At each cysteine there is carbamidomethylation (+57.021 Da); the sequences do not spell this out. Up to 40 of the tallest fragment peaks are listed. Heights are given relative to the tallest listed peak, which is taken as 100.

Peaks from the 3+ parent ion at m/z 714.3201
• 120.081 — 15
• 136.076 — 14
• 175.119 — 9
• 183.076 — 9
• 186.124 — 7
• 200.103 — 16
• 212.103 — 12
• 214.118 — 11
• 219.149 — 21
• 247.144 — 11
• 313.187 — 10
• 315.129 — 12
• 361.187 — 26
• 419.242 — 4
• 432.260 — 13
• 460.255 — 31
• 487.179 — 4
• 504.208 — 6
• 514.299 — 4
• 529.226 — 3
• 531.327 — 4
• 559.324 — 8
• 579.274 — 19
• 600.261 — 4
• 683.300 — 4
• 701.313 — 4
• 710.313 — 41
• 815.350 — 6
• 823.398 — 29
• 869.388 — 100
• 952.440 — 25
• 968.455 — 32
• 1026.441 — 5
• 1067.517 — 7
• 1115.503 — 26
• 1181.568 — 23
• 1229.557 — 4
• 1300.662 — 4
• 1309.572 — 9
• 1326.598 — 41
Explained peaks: 175.119 y1 +R | 419.242 y3 +MI | 579.274 y4 +C | 710.313 y5 +M | 823.398 y6 +I | 952.440 y7 +E | 1115.503 y8 +Y | 1326.598 y10 +PN | 200.103 b2 +AQ | 315.129 b3 +D | 529.226 b5 +VD | 600.261 b6 +A | 701.313 b7 +T | 815.350 b8 +N | 1026.441 b10 +PN | 1309.572 y10-NH3 | 183.076 b2-NH3 | 683.300 b7-H2O | 212.103 internal-NP | 504.208 internal-PNYE | 136.076 Imm-Y
Candidates: {"AQDVDATNPNYEIMCMIR": "99%"}
Mods: only the fixed ones; Molecular formula: C88H141N25O31S3; Monoisotopic mass: 2139.9387 Da; Precursor error: -0.1 ppm; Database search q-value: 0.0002; Source protein: Kinesin-like protein KIF2A (KIF2A, O00139); Species: Homo sapiens

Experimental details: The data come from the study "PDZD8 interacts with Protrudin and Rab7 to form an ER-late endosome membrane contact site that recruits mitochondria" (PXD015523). Sample source (organism): Homo sapiens. DSP-crosslinked HCT116 lysates; antibody pull-down on protein G magnetic beads, on-column trypsin digestion, C18 StageTips; 50 cm PepMap column, 140 min gradient, Q Exactive Plus, data-dependent top-10 HCD; MaxQuant/Andromeda peak lists. Experimental condition: strain: HCT116; material: cells; treatment: DSP crosslinking; extract: immunoprecipitation, on-bead tryptic digest. Protein cleavage by trypsin. The instrument used was Q Exactive Plus. These are deconvoluted peaks, so an ion of higher charge, the precursor included, can appear at its 1+ m/z.